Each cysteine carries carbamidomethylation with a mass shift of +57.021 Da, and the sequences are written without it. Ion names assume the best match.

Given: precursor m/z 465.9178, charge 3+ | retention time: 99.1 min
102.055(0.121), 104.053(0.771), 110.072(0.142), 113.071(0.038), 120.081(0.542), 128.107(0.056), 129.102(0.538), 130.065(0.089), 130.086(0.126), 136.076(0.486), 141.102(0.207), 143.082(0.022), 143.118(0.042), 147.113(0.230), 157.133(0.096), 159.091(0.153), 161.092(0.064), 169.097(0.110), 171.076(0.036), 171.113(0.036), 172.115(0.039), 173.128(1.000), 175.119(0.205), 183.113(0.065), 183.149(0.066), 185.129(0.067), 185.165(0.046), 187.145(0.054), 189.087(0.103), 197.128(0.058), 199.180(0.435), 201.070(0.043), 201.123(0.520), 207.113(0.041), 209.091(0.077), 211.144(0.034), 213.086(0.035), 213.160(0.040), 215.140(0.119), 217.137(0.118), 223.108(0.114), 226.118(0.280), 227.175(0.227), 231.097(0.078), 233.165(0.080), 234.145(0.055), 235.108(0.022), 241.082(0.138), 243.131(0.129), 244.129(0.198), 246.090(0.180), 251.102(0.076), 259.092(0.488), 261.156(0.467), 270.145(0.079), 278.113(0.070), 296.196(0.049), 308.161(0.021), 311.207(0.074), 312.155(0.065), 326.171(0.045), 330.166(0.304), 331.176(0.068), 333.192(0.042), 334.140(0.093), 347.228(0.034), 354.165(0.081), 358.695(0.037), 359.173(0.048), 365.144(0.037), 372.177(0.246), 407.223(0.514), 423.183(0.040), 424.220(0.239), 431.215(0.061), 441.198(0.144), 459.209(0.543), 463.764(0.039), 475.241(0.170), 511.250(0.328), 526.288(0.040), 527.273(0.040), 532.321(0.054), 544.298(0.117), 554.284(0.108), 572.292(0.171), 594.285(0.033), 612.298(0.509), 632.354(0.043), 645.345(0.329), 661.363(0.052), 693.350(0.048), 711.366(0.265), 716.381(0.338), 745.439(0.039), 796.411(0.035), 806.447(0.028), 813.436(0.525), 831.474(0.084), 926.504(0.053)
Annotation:
| m/z | ion |
|---|---|
| 147.113 | y1 |
| 261.156 | y2 |
| 424.220 | y3 |
| 511.250 | y4 |
| 612.298 | y5 |
| 711.366 | y6 |
| 201.123 | b2 |
| 330.166 | b3 |
| 459.209 | b4 |
| 572.292 | b5 |
| 129.102 | y1-H2O |
| 130.086 | y1-NH3 |
| 244.129 | y2-NH3 |
| 594.285 | y5-H2O |
| 693.350 | y6-H2O |
| 806.447 | y7-H2O |
| 183.113 | b2-H2O |
| 312.155 | b3-H2O |
| 441.198 | b4-H2O |
| 554.284 | b5-H2O |
| 173.128 | a2 |
| 431.215 | a4 |
| 544.298 | a5 |
| 354.165 | internal LEE-H2O |
| 365.144 | internal SYN |
| 372.177 | internal LEE |
| 102.055 | immonium E |
| 136.076 | immonium Y |
Peptide call: SLEEIIVTSYNK (confidence 0.99)
Modified residues: none
Error: +1.6 ppm
Share of listed intensity explained: 44%
Bonds covered: 10 of 11

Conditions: The specimen is from Glycine max. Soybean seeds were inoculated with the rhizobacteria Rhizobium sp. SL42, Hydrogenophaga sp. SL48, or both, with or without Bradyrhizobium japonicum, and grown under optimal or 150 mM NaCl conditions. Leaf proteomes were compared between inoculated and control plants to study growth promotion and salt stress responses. Sample details: material: leaf; setting: growth chamber, vermiculite; time: 28 days after planting. The digestion used trypsin. Instrument for these spectra: Q Exactive HF.